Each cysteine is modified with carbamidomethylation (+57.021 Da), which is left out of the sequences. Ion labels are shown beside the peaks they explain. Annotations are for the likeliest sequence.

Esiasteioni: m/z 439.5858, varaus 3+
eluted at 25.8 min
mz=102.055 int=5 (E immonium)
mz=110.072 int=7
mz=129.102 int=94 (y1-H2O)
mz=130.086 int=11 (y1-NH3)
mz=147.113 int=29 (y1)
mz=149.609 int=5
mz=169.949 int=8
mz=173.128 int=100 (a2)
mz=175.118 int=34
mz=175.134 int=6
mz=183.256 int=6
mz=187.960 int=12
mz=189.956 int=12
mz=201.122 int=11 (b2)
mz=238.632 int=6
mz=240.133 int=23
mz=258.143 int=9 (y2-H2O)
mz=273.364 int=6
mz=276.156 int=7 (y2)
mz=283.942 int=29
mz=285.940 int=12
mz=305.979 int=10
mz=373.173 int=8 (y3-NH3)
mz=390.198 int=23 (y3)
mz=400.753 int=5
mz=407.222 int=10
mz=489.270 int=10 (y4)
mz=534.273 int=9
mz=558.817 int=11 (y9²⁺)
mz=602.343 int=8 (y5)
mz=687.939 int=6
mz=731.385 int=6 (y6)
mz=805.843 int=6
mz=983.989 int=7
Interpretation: SLKEKELVNEK
Match confidence: firm
PTMs: none | Formula: C57H101N15O20 | Precursor error: +0.6 ppm | Matched intensity: 60% | Bond coverage: 7 of 10 | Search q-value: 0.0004 | Protein's organism: Homo sapiens | Precursor neutral mass: 1315.736 Da | Residues the ladder does not order: S1-L2, K3-K5

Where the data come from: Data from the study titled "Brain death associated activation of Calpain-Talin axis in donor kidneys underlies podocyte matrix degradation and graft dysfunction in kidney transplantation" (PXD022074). The sample was prepared from Homo sapiens. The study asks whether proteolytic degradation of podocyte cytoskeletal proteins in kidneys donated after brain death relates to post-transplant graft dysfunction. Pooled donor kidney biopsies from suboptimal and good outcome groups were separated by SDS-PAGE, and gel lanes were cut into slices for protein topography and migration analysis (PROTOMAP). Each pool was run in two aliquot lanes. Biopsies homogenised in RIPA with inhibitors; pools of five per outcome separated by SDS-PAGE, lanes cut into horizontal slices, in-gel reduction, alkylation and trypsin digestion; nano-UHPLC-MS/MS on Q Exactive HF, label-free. Proteins were digested with trypsin. The peptides were measured on Q Exactive HF.